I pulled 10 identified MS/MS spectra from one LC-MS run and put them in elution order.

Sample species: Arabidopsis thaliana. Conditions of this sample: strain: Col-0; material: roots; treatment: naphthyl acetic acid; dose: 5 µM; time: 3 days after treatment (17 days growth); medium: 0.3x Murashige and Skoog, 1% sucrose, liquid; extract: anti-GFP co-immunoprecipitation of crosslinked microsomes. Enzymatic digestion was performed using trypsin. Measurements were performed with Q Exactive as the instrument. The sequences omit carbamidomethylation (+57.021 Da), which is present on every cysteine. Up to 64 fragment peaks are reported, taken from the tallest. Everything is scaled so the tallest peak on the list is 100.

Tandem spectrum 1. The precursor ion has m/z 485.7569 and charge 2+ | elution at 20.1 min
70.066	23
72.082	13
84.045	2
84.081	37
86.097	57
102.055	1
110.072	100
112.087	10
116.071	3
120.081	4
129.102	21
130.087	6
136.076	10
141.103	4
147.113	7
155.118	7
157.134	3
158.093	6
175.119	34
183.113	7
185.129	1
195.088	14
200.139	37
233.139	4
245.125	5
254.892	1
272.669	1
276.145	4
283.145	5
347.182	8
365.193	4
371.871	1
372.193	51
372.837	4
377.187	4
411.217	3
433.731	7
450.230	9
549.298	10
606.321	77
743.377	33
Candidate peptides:
#1 NIHGVSTSR [confident]
Neutral mass: 969.499 Da
Interpreted peaks:
70.066	23	n/a
72.082	13	imm. V
84.045	2	n/a
84.081	37	n/a
86.097	57	imm. L/I
102.055	1	n/a
110.072	100	imm. H
112.087	10	imm. R-NH3
116.071	3	n/a
120.081	4	n/a
129.102	21	n/a
130.087	6	n/a
136.076	10	n/a
141.103	4	n/a
147.113	7	n/a
155.118	7	n/a
157.134	3	n/a
158.093	6	y1-NH3
175.119	34	y1
183.113	7	n/a
185.129	1	n/a
195.088	14	int(HG)
200.139	37	a2
233.139	4	n/a
245.125	5	y2-NH3
254.892	1	n/a
272.669	1	n/a
276.145	4	n/a
283.145	5	n/a
347.182	8	b3-H2O
365.193	4	b3
371.871	1	n/a
372.193	51	y7++
372.837	4	n/a
377.187	4	n/a
411.217	3	n/a
433.731	7	n/a
450.230	9	y4
549.298	10	y5
606.321	77	y6
743.377	33	y7

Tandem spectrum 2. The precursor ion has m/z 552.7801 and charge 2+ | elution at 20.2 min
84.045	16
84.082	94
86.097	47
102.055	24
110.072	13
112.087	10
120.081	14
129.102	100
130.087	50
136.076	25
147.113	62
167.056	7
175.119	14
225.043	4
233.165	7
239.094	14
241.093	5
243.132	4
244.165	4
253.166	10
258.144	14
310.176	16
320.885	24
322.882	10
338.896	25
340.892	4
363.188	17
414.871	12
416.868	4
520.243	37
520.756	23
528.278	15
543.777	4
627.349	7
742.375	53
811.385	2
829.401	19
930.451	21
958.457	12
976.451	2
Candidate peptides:
#1 LREEVDSEK [confident]
Neutral mass: 1103.546 Da
Interpreted peaks:
84.045	16	imm. E-H2O
84.082	94	imm. K-NH3
86.097	47	imm. L/I
102.055	24	imm. E
110.072	13	n/a
112.087	10	imm. R-NH3
120.081	14	n/a
129.102	100	y1-H2O
130.087	50	y1-NH3
136.076	25	n/a
147.113	62	y1
167.056	7	n/a
175.119	14	n/a
225.043	4	n/a
233.165	7	n/a
239.094	14	n/a
241.093	5	n/a
243.132	4	n/a
244.165	4	n/a
253.166	10	b2-NH3
258.144	14	y2-H2O
310.176	16	n/a
320.885	24	n/a
322.882	10	n/a
338.896	25	n/a
340.892	4	n/a
363.188	17	y3
414.871	12	n/a
416.868	4	n/a
520.243	37	n/a
520.756	23	n/a
528.278	15	b4
543.777	4	parent-H2O++
627.349	7	b5
742.375	53	b6
811.385	2	n/a
829.401	19	b7
930.451	21	a8
958.457	12	b8
976.451	2	n/a

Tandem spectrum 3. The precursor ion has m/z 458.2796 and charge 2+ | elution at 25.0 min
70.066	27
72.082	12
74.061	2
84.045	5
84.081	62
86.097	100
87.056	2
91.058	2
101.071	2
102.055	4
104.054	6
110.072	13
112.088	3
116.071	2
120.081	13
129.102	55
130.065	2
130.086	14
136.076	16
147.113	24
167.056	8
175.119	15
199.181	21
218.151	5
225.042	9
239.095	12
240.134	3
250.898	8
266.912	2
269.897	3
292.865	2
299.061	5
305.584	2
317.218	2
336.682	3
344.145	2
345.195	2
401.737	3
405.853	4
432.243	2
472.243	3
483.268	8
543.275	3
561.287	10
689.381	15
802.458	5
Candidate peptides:
#1 LLKEDVAK [confident]
Neutral mass: 914.545 Da
Interpreted peaks:
70.066	27	n/a
72.082	12	imm. V
74.061	2	n/a
84.045	5	imm. E-H2O
84.081	62	imm. K-NH3
86.097	100	imm. L/I
87.056	2	n/a
91.058	2	n/a
101.071	2	n/a
102.055	4	imm. E
104.054	6	n/a
110.072	13	n/a
112.088	3	n/a
116.071	2	n/a
120.081	13	n/a
129.102	55	y1-H2O
130.065	2	n/a
130.086	14	y1-NH3
136.076	16	n/a
147.113	24	y1
167.056	8	n/a
175.119	15	n/a
199.181	21	a2
218.151	5	y2
225.042	9	n/a
239.095	12	n/a
240.134	3	n/a
250.898	8	n/a
266.912	2	n/a
269.897	3	n/a
292.865	2	n/a
299.061	5	n/a
305.584	2	n/a
317.218	2	y3
336.682	3	y6-NH3++
344.145	2	int(EDV)
345.195	2	y6++
401.737	3	y7++
405.853	4	n/a
432.243	2	y4
472.243	3	int(KEDV)
483.268	8	n/a
543.275	3	y5-H2O
561.287	10	y5
689.381	15	y6
802.458	5	y7

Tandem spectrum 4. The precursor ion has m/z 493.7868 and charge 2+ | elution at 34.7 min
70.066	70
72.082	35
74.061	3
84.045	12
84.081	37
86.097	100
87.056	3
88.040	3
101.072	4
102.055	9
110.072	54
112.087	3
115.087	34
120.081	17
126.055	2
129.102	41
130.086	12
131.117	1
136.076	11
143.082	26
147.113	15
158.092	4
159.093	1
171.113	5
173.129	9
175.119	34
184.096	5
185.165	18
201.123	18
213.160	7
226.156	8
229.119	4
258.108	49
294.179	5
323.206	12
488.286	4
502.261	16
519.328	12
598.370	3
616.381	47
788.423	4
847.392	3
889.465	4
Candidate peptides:
#1 AADLPPKFK [confident]
Neutral mass: 985.559 Da
Interpreted peaks:
70.066	70	imm. P
72.082	35	n/a
74.061	3	n/a
84.045	12	n/a
84.081	37	imm. K-NH3
86.097	100	imm. L/I
87.056	3	n/a
88.040	3	imm. D
101.072	4	n/a
102.055	9	n/a
110.072	54	n/a
112.087	3	n/a
115.087	34	a2
120.081	17	imm. F
126.055	2	n/a
129.102	41	y1-H2O
130.086	12	y1-NH3
131.117	1	n/a
136.076	11	n/a
143.082	26	b2
147.113	15	y1
158.092	4	n/a
159.093	1	n/a
171.113	5	n/a
173.129	9	n/a
175.119	34	n/a
184.096	5	n/a
185.165	18	n/a
201.123	18	int(DL-CO)
213.160	7	n/a
226.156	8	int(PK)
229.119	4	int(DL)
258.108	49	b3
294.179	5	y2
323.206	12	int(PPK)
488.286	4	n/a
502.261	16	n/a
519.328	12	y4
598.370	3	n/a
616.381	47	y5
788.423	4	n/a
847.392	3	n/a
889.465	4	n/a

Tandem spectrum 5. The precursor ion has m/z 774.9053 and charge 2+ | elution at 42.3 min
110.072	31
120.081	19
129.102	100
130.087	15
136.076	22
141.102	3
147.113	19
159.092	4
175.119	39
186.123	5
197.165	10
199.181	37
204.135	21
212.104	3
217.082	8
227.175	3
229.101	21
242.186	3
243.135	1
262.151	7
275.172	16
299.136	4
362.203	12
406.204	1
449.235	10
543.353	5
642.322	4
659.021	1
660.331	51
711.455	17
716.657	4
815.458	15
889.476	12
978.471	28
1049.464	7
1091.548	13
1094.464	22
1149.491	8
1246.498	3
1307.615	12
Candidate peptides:
#1 KLSELGFNPNSSAGK [confident]
Neutral mass: 1547.796 Da
Interpreted peaks:
110.072	31	n/a
120.081	19	imm. F
129.102	100	y1-H2O
130.087	15	y1-NH3
136.076	22	n/a
141.102	3	n/a
147.113	19	y1
159.092	4	n/a
175.119	39	n/a
186.123	5	y2-H2O
197.165	10	n/a
199.181	37	n/a
204.135	21	y2
212.104	3	n/a
217.082	8	n/a
227.175	3	n/a
229.101	21	n/a
242.186	3	b2
243.135	1	n/a
262.151	7	n/a
275.172	16	y3
299.136	4	int(PNS)
362.203	12	y4
406.204	1	n/a
449.235	10	y5
543.353	5	n/a
642.322	4	y7-H2O
659.021	1	n/a
660.331	51	y7
711.455	17	n/a
716.657	4	n/a
815.458	15	n/a
889.476	12	b8
978.471	28	y10
1049.464	7	n/a
1091.548	13	y11
1094.464	22	n/a
1149.491	8	n/a
1246.498	3	n/a
1307.615	12	y13

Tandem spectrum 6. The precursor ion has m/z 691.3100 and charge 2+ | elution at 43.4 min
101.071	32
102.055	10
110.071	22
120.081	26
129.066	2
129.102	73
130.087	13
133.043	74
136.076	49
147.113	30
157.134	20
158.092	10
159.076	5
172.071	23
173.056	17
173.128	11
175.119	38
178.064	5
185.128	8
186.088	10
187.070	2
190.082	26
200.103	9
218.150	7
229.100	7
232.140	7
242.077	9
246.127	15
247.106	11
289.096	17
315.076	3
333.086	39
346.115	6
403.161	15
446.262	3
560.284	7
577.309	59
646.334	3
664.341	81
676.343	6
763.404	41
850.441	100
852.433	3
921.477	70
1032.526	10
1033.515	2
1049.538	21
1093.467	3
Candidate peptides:
#1 DGCQASVSPFTGR [confident]
Neutral mass: 1380.605 Da
Interpreted peaks:
101.071	32	imm. Q
102.055	10	n/a
110.071	22	n/a
120.081	26	imm. F
129.066	2	n/a
129.102	73	n/a
130.087	13	n/a
133.043	74	imm. C(cam)
136.076	49	n/a
147.113	30	n/a
157.134	20	n/a
158.092	10	y1-NH3
159.076	5	int(AS)
172.071	23	n/a
173.056	17	b2
173.128	11	n/a
175.119	38	y1
178.064	5	n/a
185.128	8	n/a
186.088	10	n/a
187.070	2	n/a
190.082	26	n/a
200.103	9	int(QA)
218.150	7	n/a
229.100	7	n/a
232.140	7	y2
242.077	9	n/a
246.127	15	n/a
247.106	11	n/a
289.096	17	int(CQ)
315.076	3	b3-H2O
333.086	39	b3
346.115	6	int(GCQ)
403.161	15	n/a
446.262	3	n/a
560.284	7	y5-NH3
577.309	59	y5
646.334	3	y6-H2O
664.341	81	y6
676.343	6	n/a
763.404	41	y7
850.441	100	y8
852.433	3	n/a
921.477	70	y9
1032.526	10	n/a
1033.515	2	n/a
1049.538	21	y10
1093.467	3	n/a

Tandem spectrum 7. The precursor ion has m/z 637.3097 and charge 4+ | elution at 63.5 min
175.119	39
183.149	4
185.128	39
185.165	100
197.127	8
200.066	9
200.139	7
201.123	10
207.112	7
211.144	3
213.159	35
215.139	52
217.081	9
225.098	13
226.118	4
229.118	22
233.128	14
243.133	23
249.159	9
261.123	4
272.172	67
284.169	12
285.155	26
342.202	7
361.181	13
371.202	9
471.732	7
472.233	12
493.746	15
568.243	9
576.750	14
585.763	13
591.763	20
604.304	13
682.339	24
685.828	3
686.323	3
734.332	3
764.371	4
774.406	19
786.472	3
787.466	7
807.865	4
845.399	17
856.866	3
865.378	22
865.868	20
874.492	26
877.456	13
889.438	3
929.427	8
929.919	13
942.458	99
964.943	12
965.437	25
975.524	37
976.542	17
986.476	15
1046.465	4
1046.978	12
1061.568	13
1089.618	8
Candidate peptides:
#1 LVELYAKDEDAFFRDYAESHK [confident]
Neutral mass: 2545.210 Da
Interpreted peaks:
175.119	39	n/a
183.149	4	n/a
185.128	39	n/a
185.165	100	a2
197.127	8	n/a
200.066	9	n/a
200.139	7	n/a
201.123	10	n/a
207.112	7	n/a
211.144	3	n/a
213.159	35	b2
215.139	52	n/a
217.081	9	n/a
225.098	13	n/a
226.118	4	n/a
229.118	22	n/a
233.128	14	n/a
243.133	23	n/a
249.159	9	n/a
261.123	4	n/a
272.172	67	n/a
284.169	12	y2
285.155	26	n/a
342.202	7	b3
361.181	13	n/a
371.202	9	y3
471.732	7	n/a
472.233	12	n/a
493.746	15	n/a
568.243	9	n/a
576.750	14	n/a
585.763	13	n/a
591.763	20	n/a
604.304	13	n/a
682.339	24	n/a
685.828	3	y11++
686.323	3	n/a
734.332	3	y12-H2O++
764.371	4	n/a
774.406	19	n/a
786.472	3	n/a
787.466	7	n/a
807.865	4	y13++
845.399	17	n/a
856.866	3	y14-NH3++
865.378	22	y14++
865.868	20	n/a
874.492	26	n/a
877.456	13	n/a
889.438	3	n/a
929.427	8	y15++
929.919	13	n/a
942.458	99	n/a
964.943	12	y16++
965.437	25	y16++ isotope
975.524	37	n/a
976.542	17	n/a
986.476	15	n/a
1046.465	4	y17++
1046.978	12	n/a
1061.568	13	b9
1089.618	8	n/a
Probably mixed in: AVYACSHLFWVDDPDGIKDGER (4+, m/z 638.30): y1 175.12, y3 361.18, y5 604.30, y7 774.41, y8 889.44

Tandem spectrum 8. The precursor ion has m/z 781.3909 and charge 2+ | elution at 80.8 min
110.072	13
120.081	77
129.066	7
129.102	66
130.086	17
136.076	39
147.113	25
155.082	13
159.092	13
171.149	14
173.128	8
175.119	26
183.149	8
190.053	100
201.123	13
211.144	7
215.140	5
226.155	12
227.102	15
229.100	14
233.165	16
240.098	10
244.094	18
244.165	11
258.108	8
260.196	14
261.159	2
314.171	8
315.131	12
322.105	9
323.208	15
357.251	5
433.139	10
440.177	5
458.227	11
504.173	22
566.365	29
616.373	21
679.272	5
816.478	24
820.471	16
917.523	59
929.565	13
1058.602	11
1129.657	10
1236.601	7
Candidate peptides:
#1 [Acetyl]-M[Oxidation]DQAELSIEQVLK [confident]
Neutral mass: 1560.767 Da
Interpreted peaks:
110.072	13	n/a
120.081	77	n/a
129.066	7	n/a
129.102	66	y1-H2O
130.086	17	y1-NH3
136.076	39	n/a
147.113	25	y1
155.082	13	n/a
159.092	13	n/a
171.149	14	n/a
173.128	8	n/a
175.119	26	n/a
183.149	8	n/a
190.053	100	b1
201.123	13	n/a
211.144	7	n/a
215.140	5	n/a
226.155	12	n/a
227.102	15	n/a
229.100	14	n/a
233.165	16	n/a
240.098	10	n/a
244.094	18	n/a
244.165	11	n/a
258.108	8	n/a
260.196	14	y2
261.159	2	n/a
314.171	8	int(AEL)
315.131	12	int(DQA)
322.105	9	n/a
323.208	15	n/a
357.251	5	n/a
433.139	10	b3
440.177	5	b4-CH4SO
458.227	11	int(SIEQ)
504.173	22	b4
566.365	29	n/a
616.373	21	y5
679.272	5	n/a
816.478	24	y7
820.471	16	n/a
917.523	59	n/a
929.565	13	y8
1058.602	11	y9
1129.657	10	y10
1236.601	7	n/a

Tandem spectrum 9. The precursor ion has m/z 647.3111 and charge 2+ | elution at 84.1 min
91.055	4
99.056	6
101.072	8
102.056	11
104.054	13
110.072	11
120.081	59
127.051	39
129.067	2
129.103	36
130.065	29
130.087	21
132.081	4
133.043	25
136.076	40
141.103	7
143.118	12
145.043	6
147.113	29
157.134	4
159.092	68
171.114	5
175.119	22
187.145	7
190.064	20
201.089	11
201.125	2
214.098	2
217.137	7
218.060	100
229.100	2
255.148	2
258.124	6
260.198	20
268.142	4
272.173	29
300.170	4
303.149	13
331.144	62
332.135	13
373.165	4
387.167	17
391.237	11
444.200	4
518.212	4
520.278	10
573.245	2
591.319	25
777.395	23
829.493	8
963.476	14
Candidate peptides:
#1 CGLWWAEMLK [confident]
Neutral mass: 1292.608 Da
Interpreted peaks:
91.055	4	n/a
99.056	6	n/a
101.072	8	n/a
102.056	11	imm. E
104.054	13	imm. M
110.072	11	n/a
120.081	59	n/a
127.051	39	n/a
129.067	2	n/a
129.103	36	y1-H2O
130.065	29	n/a
130.087	21	y1-NH3
132.081	4	n/a
133.043	25	a1
136.076	40	n/a
141.103	7	n/a
143.118	12	int(GL-CO)
145.043	6	n/a
147.113	29	y1
157.134	4	n/a
159.092	68	imm. W
171.114	5	int(GL)
175.119	22	n/a
187.145	7	n/a
190.064	20	a2
201.089	11	int(AE)
201.125	2	n/a
214.098	2	n/a
217.137	7	n/a
218.060	100	b2
229.100	2	n/a
255.148	2	n/a
258.124	6	int(WA)
260.198	20	y2
268.142	4	n/a
272.173	29	n/a
300.170	4	int(LW)
303.149	13	a3
331.144	62	b3
332.135	13	n/a
373.165	4	int(WW)
387.167	17	int(WAE)
391.237	11	y3
444.200	4	int(WWA)
518.212	4	int(WAEM)
520.278	10	y4
573.245	2	int(WWAE)
591.319	25	y5
777.395	23	y6
829.493	8	n/a
963.476	14	y7

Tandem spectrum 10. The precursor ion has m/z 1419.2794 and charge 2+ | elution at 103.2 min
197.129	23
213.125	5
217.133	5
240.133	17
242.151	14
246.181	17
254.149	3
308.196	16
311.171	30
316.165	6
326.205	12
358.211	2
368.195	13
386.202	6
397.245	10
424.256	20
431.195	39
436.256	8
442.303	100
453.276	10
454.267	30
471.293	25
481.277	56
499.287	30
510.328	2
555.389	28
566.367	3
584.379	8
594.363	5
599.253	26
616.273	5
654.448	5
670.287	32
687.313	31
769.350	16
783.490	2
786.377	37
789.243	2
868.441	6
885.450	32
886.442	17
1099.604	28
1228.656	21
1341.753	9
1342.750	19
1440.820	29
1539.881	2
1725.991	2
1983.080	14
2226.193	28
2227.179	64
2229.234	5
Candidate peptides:
#1 GSLAGLLPFADANAVVLEMANEVLPVVK [probable]
Neutral mass: 2836.544 Da
Interpreted peaks:
197.129	23	int(PV)
213.125	5	n/a
217.133	5	n/a
240.133	17	b3-H2O
242.151	14	int(LAG)
246.181	17	y2
254.149	3	n/a
308.196	16	n/a
311.171	30	b4-H2O
316.165	6	int(PFA)
326.205	12	n/a
358.211	2	a5
368.195	13	b5-H2O
386.202	6	b5
397.245	10	n/a
424.256	20	n/a
431.195	39	int(PFAD)
436.256	8	n/a
442.303	100	y4
453.276	10	n/a
454.267	30	n/a
471.293	25	a6
481.277	56	b6-H2O
499.287	30	b6
510.328	2	n/a
555.389	28	y5
566.367	3	n/a
584.379	8	n/a
594.363	5	b7-H2O
599.253	26	n/a
616.273	5	int(PFADAN)
654.448	5	y6
670.287	32	n/a
687.313	31	n/a
769.350	16	n/a
783.490	2	y7
786.377	37	n/a
789.243	2	n/a
868.441	6	n/a
885.450	32	n/a
886.442	17	n/a
1099.604	28	y10
1228.656	21	y11
1341.753	9	y12
1342.750	19	n/a
1440.820	29	y13
1539.881	2	y14
1725.991	2	n/a
1983.080	14	n/a
2226.193	28	y21
2227.179	64	y21 isotope
2229.234	5	n/a